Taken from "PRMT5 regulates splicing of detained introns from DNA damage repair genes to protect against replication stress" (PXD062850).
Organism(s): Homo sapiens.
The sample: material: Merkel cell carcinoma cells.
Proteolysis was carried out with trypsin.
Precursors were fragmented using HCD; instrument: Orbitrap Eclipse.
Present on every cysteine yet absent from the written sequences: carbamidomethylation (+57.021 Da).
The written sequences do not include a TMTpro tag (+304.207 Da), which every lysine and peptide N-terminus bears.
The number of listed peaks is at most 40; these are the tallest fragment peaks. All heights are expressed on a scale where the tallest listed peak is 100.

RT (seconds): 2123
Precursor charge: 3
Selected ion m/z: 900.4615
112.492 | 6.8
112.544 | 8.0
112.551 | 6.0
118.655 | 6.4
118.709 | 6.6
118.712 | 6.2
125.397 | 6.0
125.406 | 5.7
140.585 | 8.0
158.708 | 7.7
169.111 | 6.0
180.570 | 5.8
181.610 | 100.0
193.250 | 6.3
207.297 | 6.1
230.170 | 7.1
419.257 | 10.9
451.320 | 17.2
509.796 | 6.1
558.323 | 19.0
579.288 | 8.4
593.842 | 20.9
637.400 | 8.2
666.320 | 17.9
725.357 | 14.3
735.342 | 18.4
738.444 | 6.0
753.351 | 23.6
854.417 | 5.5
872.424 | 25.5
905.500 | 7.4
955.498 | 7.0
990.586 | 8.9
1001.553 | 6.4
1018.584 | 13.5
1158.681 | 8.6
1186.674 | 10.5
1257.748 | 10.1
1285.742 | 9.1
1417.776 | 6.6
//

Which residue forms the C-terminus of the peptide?
Lysine, written K.

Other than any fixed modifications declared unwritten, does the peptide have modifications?
No modification to report.

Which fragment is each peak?
593.842,b8++
558.323,b7++
451.320,y1
1018.584,b6
1186.674,b8
1257.748,a9
1285.742,b9
990.586,a6
1158.681,a8
579.288,y7++
637.400,y2
905.500,b5
955.498,y5
1001.553,b6-NH3
509.796,b6++
738.444,y3

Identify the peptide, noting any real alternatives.
  REVESLPAVCPSDGCTWK - 99%

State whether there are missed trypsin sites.
1: after R1.